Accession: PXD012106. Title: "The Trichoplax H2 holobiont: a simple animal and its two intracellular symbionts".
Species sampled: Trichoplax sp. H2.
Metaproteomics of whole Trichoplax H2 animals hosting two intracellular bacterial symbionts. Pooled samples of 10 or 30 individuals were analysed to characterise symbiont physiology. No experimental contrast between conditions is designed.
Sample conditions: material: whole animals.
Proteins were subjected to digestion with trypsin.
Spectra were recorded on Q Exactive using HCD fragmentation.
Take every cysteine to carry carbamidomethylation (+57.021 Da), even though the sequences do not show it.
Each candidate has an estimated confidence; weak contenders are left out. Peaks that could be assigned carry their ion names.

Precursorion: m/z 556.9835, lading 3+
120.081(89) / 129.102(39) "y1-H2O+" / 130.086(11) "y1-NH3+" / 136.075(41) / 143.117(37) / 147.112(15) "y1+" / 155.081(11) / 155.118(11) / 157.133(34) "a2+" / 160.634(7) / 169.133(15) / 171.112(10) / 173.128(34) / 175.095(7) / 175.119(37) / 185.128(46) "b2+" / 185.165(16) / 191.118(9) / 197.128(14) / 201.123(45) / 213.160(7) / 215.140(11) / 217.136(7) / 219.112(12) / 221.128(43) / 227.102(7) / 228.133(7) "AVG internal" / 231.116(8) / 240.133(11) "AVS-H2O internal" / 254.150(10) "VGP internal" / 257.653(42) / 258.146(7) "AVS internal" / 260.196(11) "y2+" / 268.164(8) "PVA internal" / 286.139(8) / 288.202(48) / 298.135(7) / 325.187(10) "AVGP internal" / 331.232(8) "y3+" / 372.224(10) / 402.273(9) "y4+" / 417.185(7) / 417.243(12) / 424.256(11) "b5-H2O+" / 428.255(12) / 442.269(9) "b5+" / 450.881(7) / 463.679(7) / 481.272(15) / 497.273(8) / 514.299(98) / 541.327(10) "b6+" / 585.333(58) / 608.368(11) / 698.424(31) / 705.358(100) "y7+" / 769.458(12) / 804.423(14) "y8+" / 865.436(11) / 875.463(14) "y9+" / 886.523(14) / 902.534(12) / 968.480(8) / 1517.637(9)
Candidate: LAVSAVGPVAVGMDAALK
How sure: very strong, 99%
Runners-up: none found
Formula: C74H129N19O22S
Mass error: +0.4 ppm
Explained intensity: 29%
From protein: Counting factor associated protein D (TRIADDRAFT_36902, B3RJ92)
Position in protein: 450-467
Order not fixed by the main ion series: L1-A2, V3-A5, G7-V9, G12-D14